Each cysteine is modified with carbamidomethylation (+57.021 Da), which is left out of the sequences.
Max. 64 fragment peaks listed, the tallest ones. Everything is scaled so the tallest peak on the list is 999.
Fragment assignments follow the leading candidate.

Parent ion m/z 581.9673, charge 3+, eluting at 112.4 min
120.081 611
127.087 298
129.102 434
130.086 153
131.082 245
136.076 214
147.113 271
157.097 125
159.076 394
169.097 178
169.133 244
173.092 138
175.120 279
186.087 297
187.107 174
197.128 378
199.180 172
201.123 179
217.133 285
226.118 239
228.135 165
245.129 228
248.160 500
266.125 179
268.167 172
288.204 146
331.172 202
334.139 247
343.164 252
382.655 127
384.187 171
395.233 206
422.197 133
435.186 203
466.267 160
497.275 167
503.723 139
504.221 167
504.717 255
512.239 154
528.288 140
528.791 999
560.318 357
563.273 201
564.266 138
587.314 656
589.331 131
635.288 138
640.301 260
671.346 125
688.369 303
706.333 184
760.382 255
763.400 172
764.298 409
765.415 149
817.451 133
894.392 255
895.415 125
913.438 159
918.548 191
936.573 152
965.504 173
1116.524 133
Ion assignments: [(147.113, "y1 +K"), (587.314, "y7"), (688.369, "y8 +T"), (1116.524, "y12"), (159.076, "b2 +SA"), (129.102, "y1-H2O"), (130.086, "y1-NH3"), (201.123, "y2-NH3"), (913.438, "y10-H2O"), (384.187, "b5-H2O"), (497.275, "b6-H2O"), (131.082, "a2")]
Proposed peptide: SAATALIGQT[Formyl]NTPASGGAK
Conf.: 35%
Precursor neutral mass: 1742.880 Da

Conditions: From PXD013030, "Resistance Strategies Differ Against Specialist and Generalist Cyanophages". Recorded for this sample: organism: Synechococcus; treatment: uninfected. Cleavage enzyme: trypsin. The instrument in this experiment was Q Exactive; ions were fragmented by HCD.